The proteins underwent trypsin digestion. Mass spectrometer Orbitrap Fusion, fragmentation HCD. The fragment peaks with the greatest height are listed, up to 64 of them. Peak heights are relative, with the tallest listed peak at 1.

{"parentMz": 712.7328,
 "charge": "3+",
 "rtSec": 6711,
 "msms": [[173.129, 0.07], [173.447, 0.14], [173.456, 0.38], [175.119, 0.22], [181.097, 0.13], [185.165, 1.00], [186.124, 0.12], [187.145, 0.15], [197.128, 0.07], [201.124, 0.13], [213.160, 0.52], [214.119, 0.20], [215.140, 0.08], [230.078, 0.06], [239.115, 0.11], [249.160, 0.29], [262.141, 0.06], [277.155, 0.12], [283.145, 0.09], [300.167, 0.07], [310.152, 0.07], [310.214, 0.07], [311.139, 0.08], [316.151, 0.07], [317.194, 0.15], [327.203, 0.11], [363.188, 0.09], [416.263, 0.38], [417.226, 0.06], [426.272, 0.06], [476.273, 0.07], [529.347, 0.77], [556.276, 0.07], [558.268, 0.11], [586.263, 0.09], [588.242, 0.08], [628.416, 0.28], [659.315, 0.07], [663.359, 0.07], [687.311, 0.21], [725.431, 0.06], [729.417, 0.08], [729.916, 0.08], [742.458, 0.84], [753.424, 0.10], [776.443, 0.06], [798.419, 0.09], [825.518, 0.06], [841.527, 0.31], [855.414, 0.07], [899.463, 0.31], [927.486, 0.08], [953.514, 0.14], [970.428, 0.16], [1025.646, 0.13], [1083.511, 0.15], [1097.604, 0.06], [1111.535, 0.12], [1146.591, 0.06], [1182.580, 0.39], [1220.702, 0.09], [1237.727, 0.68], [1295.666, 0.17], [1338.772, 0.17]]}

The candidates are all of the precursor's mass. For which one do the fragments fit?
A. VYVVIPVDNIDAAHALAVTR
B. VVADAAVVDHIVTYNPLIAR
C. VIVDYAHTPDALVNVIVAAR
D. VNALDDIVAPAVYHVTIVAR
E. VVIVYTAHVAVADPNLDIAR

Choose C, VIVDYAHTPDALVNVIVAAR. The b and y ions that match come to 1 for A, 2 for B, 17 for C, 2 for D and 1 for E.

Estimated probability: 0.99
Explained peaks: y1 = 175.119, a2 = 185.165, int. VN-CO = 186.124, b2 = 213.160, int. VN = 214.119, int. HT = 239.115, y3-NH3 = 300.167, int. AHT = 310.152, y3 = 317.194, int. LVN = 327.203, y4 = 416.263, int. LVNV = 426.272, y5 = 529.347, b10 2+ = 556.276, y6 = 628.416, y7-NH3 = 725.431, y14-H2O 2+ = 729.417, y14-H2O 2+ iso1 = 729.916, y7 = 742.458, b7 = 798.419, y8 = 841.527, b8 = 899.463, y18-H2O 2+ = 953.514, y10 = 1025.646, b10 = 1111.535, b11 = 1182.580, y12-NH3 = 1220.702, y12 = 1237.727, b12 = 1295.666, y13 = 1338.772